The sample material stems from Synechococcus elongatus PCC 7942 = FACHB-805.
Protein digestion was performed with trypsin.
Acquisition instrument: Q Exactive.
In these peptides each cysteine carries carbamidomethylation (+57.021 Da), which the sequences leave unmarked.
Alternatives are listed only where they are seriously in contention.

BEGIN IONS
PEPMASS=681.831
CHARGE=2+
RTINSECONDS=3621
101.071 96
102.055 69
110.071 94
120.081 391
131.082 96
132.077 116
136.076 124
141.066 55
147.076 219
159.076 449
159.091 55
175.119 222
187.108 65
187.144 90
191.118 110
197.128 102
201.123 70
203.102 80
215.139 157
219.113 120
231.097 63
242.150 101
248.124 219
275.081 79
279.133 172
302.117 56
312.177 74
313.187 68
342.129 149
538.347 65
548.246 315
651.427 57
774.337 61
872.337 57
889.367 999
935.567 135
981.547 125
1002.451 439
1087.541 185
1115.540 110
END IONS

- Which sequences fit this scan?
  RDFEPEDLITGA
Match confidence: 99%

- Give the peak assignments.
  889.37 (b7); 159.08 (int TG); 1002.45 (b8); 120.08 (F immonium); 548.25 (b4); 147.08 (y2); 248.12 (y3); 1087.54 (a9); 215.14 (int IT); 342.13 (int PED); 1115.54 (b9); 197.13 (int IT-18); 131.08 (int TG-28); 187.14 (int IT-28); 102.06 (E immonium); 774.34 (b6); 872.34 (b7-17); 141.07 (int TG-18)